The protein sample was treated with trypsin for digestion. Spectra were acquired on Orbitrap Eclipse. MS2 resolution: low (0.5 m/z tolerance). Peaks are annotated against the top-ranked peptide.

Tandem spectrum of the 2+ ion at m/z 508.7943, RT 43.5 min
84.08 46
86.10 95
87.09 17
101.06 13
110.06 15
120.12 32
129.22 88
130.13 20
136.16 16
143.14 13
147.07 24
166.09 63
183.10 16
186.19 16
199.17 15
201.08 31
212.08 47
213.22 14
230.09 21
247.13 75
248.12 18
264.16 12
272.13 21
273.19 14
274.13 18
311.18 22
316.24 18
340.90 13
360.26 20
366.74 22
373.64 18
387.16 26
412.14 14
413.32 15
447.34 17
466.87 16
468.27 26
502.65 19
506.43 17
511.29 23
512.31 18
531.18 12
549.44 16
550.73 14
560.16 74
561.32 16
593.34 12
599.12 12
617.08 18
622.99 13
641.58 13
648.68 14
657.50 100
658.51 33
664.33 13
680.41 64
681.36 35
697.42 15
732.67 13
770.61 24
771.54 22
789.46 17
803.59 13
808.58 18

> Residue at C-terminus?
The residue is lysine (K).

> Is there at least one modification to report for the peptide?
Yes, list oxidation on M2.

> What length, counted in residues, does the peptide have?
9 residues long.

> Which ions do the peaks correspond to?
imm L/I	86.10
y1-H2O	129.22
y1	147.07
b2	247.13
b3 or y3	360.26
y4	447.34
y5	560.16
y5 iso1	561.32
y6	657.50
y6 iso1	658.51
y7	770.61

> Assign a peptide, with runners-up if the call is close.
VM[+15.9949]IPLSNVK
Conf.: very high

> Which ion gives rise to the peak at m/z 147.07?
The peak at m/z 147.07 is y1: the last residue (K), charge 1+.

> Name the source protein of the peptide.
Uncharacterized protein (TGME49_319900, S8F9P9), residues 1250 to 1258.